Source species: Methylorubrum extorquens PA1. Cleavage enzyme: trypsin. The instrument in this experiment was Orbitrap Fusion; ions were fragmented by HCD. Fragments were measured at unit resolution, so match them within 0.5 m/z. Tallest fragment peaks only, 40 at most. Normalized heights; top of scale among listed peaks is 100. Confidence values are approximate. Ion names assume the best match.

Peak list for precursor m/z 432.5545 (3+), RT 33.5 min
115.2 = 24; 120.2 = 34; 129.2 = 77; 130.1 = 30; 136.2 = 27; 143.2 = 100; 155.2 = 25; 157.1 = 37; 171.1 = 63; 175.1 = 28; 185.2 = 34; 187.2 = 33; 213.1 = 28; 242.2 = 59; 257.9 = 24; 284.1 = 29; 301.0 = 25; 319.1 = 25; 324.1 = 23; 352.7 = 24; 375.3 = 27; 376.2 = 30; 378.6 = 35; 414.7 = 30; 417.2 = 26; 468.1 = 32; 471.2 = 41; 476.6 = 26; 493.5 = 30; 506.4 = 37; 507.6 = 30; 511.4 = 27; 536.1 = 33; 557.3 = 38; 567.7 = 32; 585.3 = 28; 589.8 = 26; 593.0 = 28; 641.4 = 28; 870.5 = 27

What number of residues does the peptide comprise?
The peptide is 12 residues long.

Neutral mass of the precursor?
That works out to 1294.642 Da: (m/z − 1.00728) × 3.

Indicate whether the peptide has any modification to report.
Nope.

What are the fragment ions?
y5 = 641.4; y6++ +N = 378.6; y7 +D = 870.5; y8++ +A = 471.2; b2 +IG = 171.1; b7-H2O++ = 319.1; y2 or b3 = 284.1; y9++ or b10++ = 506.4

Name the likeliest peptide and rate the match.
IGLAADNGNWHK (confidence 99%)